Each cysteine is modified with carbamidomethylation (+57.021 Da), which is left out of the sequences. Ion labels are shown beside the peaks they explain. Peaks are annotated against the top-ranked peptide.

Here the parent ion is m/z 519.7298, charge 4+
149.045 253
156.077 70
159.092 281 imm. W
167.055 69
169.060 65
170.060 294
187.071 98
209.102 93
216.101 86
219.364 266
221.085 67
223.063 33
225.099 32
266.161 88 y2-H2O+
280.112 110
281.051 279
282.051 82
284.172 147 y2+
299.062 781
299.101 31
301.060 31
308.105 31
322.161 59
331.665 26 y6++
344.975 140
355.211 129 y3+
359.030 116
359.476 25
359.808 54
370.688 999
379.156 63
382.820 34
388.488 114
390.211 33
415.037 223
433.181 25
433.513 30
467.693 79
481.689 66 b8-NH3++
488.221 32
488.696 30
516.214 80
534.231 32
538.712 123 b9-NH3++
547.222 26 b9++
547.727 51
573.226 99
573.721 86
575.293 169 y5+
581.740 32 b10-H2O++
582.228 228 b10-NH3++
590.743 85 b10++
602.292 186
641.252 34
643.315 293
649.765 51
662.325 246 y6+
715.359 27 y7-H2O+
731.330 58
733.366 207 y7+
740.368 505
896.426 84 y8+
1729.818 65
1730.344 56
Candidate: WEQSHSSHNSYASGYAHK (prob. 0.90)
Monoisotopic mass: 2074.8882 Da | Error: +0.9 ppm | Explained intensity: 23% | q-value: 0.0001 | Taxon: Drosophila melanogaster | Order not fixed by the main ion series: W1-N9, G14-Y15, H17-K18

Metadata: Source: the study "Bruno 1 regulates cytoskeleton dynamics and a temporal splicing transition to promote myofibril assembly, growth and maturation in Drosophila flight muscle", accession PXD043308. Source species: Drosophila melanogaster. Experimental condition: material: flight muscle. The digesting enzyme was trypsin. Fragmentation by HCD; spectra measured on Q Exactive HF.